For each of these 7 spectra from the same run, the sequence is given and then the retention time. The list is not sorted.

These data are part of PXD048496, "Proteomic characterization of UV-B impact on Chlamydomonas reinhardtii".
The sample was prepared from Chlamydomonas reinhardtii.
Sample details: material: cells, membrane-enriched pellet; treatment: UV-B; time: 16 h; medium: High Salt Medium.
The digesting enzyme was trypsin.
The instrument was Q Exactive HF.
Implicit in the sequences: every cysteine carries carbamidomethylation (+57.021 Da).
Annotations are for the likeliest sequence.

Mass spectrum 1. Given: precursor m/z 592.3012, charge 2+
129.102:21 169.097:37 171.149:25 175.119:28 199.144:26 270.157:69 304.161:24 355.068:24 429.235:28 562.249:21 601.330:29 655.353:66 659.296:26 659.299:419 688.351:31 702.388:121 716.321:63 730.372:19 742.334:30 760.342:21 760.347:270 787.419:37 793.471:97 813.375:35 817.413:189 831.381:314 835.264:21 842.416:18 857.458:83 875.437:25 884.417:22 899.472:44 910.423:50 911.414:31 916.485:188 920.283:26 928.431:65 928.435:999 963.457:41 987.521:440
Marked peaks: int. PA = 169.097; y1 = 175.119; y2 = 304.161; y4 = 562.249; y5 = 659.299; y6-H2O = 742.334; y6 = 760.347; y7-H2O = 813.375; y7 = 831.381; y8-H2O = 910.423; y8-NH3 = 911.414; y8 = 928.435
Best hit: AALPATPEEER
Confidence: almost certain
RT: 13.6 min

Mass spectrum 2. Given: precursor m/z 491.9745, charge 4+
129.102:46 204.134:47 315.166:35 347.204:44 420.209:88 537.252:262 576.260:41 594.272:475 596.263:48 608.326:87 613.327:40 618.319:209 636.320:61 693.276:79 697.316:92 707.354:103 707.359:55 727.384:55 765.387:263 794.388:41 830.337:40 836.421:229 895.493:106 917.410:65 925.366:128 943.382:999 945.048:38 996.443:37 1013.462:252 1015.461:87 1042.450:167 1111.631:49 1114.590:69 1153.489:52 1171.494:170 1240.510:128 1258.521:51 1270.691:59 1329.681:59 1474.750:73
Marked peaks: y1-H2O = 129.102; y2 = 204.134; y3-H2O = 315.166; y4 = 420.209; y6-H2O = 576.260; y6 = 594.272; b5 = 596.263; b6 = 697.316; y7 = 707.359; y8 = 794.388; y17-H2O^2 = 917.410; b8-H2O = 925.366; b8 = 943.382; b9 = 1042.450; b10-H2O = 1153.489; b10 = 1171.494; b11-H2O = 1240.510; b11 = 1258.521
Best hit: [Acetyl]-AHAHHTMDVESLSSSEGK
Confidence: almost certain
RT: 13.0 min

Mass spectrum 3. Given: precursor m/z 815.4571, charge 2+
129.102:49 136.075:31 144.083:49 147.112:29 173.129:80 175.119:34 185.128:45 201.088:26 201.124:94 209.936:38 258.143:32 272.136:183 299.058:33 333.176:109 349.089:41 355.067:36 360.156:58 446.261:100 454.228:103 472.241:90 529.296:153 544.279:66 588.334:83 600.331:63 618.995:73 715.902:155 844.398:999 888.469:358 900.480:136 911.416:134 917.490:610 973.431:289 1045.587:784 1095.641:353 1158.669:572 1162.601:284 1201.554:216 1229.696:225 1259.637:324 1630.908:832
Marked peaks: y1-H2O = 129.102; y1 = 147.112; a2 = 173.129; b2 = 201.124; y2-H2O = 258.143; y3 = 333.176; y4 = 446.261; b5-H2O = 454.228; b5 = 472.241; y6 = 588.334; y9 = 917.490; y10 = 1045.587; y11 = 1158.669; y12 = 1229.696
Best hit: TVAEAIKESIAAIGEK
Confidence: almost certain
RT: 67.0 min

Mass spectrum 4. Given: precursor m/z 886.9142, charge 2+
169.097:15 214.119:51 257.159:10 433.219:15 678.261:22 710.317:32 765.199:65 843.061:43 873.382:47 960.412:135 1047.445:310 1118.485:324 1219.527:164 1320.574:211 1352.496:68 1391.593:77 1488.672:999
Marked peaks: int. AP = 169.097; b3 = 214.119; y5 = 433.219; y7 = 710.317; y8 = 873.382; y9 = 960.412; y10 = 1047.445; y11 = 1118.485; y12 = 1219.527; y13 = 1320.574; y14 = 1391.593; y15 = 1488.672
Best hit: AAAAPATTASSYNYGGGSR
Confidence: almost certain
RT: 13.3 min

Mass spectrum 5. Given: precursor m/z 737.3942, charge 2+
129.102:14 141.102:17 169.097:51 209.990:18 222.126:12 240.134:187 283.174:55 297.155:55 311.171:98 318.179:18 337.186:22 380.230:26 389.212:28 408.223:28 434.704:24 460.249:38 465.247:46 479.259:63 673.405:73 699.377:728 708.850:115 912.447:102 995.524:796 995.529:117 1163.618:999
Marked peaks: y1-H2O = 129.102; a2 = 141.102; b2 = 169.097; b3-H2O = 222.126; b3 = 240.134; a4 = 283.174; int. PAQ = 297.155; b4 = 311.171; y4 = 318.179; int. PAAP = 337.186; a5 = 380.230; y5 = 389.212; b5 = 408.223; y6 = 460.249; int. PAPAQ = 465.247; b6 = 479.259; y9 = 699.377; y12 = 995.529; y14 = 1163.618
Best hit: APAAPAPAQPAAAAGGGK
Confidence: almost certain
RT: 12.0 min

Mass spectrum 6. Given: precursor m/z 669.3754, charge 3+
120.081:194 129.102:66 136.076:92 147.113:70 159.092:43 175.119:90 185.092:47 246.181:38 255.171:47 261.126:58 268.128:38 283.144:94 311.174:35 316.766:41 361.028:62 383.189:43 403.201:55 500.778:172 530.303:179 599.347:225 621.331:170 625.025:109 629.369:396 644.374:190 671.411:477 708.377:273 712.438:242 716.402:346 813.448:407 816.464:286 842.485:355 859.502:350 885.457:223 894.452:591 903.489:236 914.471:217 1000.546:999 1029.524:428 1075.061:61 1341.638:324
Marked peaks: b2-H2O^2 = 120.081; y1-H2O = 129.102; y1 = 147.113; y9^2 = 500.778; b5 = 599.347; y5 = 644.374; b6 = 712.438; y7 = 816.464; b7-NH3 = 842.485; b7 = 859.502; y8 = 903.489; y9 = 1000.546
Best hit: KQQTLLFFPSTALQQQK
Confidence: almost certain
RT: 58.6 min

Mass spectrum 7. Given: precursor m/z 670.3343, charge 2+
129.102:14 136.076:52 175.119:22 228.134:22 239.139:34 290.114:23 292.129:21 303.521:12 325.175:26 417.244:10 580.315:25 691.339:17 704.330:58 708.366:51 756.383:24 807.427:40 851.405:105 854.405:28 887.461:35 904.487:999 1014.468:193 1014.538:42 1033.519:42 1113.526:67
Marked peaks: imm Y = 136.076; y1 = 175.119; int. VQ = 228.134; b3-H2O = 290.114; int. YQ = 292.129; y3 = 417.244; y4 = 580.315; y5-NH3 = 691.339; y5 = 708.366; y6 = 807.427; y7-NH3 = 887.461; y7 = 904.487; y8-H2O = 1014.538
Best hit: GSYQPVQYLER
Confidence: almost certain
RT: 28.8 min